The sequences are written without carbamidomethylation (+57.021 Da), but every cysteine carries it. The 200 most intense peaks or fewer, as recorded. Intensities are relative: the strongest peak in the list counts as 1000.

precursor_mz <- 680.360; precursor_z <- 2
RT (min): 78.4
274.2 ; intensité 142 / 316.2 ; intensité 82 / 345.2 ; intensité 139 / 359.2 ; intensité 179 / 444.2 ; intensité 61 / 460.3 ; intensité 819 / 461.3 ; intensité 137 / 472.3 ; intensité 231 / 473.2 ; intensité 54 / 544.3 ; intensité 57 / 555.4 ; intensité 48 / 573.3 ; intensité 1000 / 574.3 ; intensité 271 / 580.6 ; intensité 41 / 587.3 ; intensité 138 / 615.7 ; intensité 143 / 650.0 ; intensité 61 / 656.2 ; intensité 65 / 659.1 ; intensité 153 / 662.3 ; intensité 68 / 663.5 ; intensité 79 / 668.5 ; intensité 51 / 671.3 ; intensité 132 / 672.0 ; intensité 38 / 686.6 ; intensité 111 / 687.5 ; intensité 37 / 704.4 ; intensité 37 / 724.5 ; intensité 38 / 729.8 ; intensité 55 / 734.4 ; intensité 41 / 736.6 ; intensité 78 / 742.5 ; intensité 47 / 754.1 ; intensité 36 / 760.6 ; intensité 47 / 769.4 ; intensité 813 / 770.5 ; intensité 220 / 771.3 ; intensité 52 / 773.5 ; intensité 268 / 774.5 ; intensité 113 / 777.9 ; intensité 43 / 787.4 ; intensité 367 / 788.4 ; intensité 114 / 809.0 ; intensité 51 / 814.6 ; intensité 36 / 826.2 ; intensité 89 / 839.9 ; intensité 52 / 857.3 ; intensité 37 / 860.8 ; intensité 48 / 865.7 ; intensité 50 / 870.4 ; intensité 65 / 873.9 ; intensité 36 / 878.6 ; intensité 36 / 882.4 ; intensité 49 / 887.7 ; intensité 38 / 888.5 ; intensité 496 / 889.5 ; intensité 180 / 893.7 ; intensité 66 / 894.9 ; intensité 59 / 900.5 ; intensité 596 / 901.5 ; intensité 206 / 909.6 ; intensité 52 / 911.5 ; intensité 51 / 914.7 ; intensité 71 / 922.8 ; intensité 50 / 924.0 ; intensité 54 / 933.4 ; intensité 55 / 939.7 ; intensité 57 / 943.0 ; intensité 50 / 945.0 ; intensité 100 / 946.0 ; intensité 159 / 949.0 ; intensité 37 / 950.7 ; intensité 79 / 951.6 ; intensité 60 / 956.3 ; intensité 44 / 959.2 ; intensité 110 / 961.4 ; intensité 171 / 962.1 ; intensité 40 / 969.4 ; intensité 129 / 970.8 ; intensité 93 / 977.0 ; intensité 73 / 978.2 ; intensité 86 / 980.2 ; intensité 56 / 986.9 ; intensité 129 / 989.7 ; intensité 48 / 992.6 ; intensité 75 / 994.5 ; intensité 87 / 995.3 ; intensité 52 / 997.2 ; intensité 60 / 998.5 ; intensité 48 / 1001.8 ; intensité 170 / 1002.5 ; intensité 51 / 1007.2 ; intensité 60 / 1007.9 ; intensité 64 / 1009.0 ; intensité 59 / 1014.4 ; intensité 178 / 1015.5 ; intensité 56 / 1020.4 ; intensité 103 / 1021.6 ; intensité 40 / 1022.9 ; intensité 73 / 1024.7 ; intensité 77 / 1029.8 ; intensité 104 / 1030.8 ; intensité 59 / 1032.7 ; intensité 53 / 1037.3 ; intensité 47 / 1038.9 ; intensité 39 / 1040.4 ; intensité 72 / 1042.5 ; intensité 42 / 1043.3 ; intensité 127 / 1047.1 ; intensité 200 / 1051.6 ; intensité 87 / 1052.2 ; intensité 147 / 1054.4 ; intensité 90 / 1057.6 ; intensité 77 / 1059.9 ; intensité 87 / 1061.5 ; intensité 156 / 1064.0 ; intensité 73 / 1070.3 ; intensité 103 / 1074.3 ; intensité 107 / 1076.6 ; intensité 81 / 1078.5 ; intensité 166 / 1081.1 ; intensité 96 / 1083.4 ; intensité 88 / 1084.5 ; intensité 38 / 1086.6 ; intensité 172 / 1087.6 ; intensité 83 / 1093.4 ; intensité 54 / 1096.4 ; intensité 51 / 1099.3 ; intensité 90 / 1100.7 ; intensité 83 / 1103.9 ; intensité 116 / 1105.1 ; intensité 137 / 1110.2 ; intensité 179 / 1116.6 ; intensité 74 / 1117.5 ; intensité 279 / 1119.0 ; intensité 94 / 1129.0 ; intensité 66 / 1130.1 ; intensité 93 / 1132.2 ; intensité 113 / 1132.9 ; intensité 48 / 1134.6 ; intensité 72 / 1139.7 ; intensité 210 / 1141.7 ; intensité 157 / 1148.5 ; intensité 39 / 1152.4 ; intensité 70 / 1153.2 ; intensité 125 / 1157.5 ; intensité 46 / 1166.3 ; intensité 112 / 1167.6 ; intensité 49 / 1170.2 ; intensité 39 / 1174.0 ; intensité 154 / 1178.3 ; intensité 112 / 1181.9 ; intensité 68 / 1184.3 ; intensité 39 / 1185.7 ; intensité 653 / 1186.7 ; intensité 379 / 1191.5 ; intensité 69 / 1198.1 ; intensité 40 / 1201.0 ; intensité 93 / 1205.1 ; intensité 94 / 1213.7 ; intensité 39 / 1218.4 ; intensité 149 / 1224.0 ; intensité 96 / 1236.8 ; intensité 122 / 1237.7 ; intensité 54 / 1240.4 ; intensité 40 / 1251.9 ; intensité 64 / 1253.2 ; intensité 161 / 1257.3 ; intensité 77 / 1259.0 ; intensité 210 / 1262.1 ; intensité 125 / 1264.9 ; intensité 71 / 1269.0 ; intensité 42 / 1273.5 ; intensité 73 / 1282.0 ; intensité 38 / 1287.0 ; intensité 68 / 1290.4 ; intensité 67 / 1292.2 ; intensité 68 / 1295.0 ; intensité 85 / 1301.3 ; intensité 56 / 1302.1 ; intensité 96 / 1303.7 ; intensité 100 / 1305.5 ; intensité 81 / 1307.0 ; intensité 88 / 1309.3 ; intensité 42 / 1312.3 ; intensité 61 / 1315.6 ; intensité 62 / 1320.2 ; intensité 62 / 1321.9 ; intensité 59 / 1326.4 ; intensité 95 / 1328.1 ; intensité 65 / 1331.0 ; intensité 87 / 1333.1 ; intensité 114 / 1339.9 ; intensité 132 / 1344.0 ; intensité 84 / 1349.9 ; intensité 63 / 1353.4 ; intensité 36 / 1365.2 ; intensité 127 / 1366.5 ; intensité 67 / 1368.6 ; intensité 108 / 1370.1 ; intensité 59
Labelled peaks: 274.2 -> y2; 345.2 -> y3; 460.3 -> y4; 573.3 -> y5; 773.5 -> y7; 888.5 -> y8; 1116.6 -> y10; 359.2 -> b3; 472.3 -> b4; 587.3 -> b5; 787.4 -> b7; 900.5 -> b8; 1086.6 -> b10; 1185.7 -> b11; 555.4 -> y5-18; 668.5 -> y6-18; 769.4 -> b7-18; 1167.6 -> b11-18; 444.2 -> a4; 671.3 -> precursor-18^2; 461.3 -> y4 iso1; 473.2 -> b4 iso1; 574.3 -> y5 iso1; 770.5 -> b7-18 iso1; 774.5 -> y7 iso1; 788.4 -> b7 iso1; 889.5 -> y8 iso1; 901.5 -> b8 iso1; 1087.6 -> b10 iso1; 1186.7 -> b11 iso1
Ranking:
#1 [Carbamyl]-SLDLDSIIDAVR, probability 0.90
Theoretical neutral mass: 1358.7042 Da
Bonds covered: 9 of 11
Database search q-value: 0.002
From protein: Keratin, type II cytoskeletal 1b (Krt77, Q6IFZ6)
Location: 331-342
Organism: Mus musculus
Order not fixed by the main ion series: S1-L2, S6-I7

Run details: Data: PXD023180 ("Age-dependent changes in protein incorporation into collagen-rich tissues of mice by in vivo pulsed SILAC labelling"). Organism(s): Mus musculus. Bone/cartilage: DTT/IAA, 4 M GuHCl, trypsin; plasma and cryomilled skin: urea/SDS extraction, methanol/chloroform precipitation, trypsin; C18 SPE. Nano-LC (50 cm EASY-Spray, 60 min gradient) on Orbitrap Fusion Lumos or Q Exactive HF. Experimental condition: treatment: pulsed SILAC heavy lysine diet. The peptides result from digestion with trypsin. Fragmentation = CID. Fragments were measured at unit resolution, so match them within 0.5 m/z.